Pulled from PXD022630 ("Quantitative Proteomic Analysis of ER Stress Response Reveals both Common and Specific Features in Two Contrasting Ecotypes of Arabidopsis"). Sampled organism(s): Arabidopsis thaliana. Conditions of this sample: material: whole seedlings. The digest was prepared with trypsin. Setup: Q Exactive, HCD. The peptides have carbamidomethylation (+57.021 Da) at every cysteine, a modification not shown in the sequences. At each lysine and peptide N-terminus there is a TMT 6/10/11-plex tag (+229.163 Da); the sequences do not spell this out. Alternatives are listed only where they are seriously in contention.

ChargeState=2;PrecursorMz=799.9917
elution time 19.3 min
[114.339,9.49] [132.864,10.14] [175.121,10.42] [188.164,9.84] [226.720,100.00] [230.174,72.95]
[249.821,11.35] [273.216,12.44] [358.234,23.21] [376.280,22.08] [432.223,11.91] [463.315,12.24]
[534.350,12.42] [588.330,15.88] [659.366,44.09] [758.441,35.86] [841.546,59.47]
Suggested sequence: QTEAVPPIASK - firm
Monoisotopic mass: 1597.9445 Da | Precursor mass error: +15.2 ppm | Bonds covered: 7 of 10 | From protein: Probable elongation factor 1-gamma 1 (At1g09640, O04487) | Protein positions: 208-218
Annotated peaks: whole tag (230.17) | y6 (841.55) | b4 (659.37) | b5 (758.44) | b1 (358.23) | y1 (376.28) | b3 (588.33) | y3 (534.35) | y2 (463.32)